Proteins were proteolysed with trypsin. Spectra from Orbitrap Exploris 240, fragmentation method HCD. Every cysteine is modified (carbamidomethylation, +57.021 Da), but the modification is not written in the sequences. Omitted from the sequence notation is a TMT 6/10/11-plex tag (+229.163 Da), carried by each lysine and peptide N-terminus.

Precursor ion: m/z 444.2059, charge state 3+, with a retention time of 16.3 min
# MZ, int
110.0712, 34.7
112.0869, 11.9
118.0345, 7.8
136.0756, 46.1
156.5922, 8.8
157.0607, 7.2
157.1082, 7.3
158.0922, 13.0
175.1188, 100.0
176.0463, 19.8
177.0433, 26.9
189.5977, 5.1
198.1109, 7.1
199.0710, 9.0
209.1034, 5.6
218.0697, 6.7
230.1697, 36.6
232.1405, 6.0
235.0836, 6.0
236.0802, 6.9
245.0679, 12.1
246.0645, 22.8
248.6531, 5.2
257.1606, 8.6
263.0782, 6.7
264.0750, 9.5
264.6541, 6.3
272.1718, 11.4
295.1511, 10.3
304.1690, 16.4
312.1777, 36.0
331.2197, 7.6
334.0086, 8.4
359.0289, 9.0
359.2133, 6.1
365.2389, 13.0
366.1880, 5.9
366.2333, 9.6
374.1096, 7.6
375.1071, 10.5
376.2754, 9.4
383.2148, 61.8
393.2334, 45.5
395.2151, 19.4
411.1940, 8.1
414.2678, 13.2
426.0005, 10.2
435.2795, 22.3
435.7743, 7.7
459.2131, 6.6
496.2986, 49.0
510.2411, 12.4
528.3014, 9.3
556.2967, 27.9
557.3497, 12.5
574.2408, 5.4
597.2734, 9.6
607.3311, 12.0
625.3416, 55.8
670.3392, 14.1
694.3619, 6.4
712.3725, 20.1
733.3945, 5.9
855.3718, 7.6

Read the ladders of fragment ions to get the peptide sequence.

The uncharged mass of the precursor at m/z 444.2059 (3+) is 1329.596 Da.

y ions: C-terminus first, starting mass water plus a proton (19.018):
y1 175.1188: +156.1010 = R
y2 312.1777: +137.0589 = H
y3 459.2131: +147.0354 = M(+15.99)
y4 574.2408: +115.0277 = D
What remains between the final y ion and the whole peptide (MH+)? 756.36 = a stretch that the mass alone does not identify

b ladder (N-terminus first), start = proton (1.007):
b1 393.2334: +392.2261 = Y with the terminal +229.16
b2 556.2967: +163.0633 = Y
b3 670.3392: +114.0425 = N

Joining the ladders at b 670.3392 and y 574.2408: 87.03 = S

The assignment is YYNSDM(ox)HR, and calculation gives its mass as 1329.597 Da.

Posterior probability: 99%
Ions assigned:
110.07 H immonium
112.09 R-17 immonium
136.08 Y immonium
156.59 y2^2
157.11 y1-18
158.09 y1-17
175.12 y1
230.17 tag ion
295.15 y2-17
312.18 y2
365.24 a1
393.23 b1
395.22 y3-64
459.21 y3
510.24 y4-64
528.30 a2
556.30 b2
574.24 y4
597.27 y5-64
670.34 b3
855.37 b5-17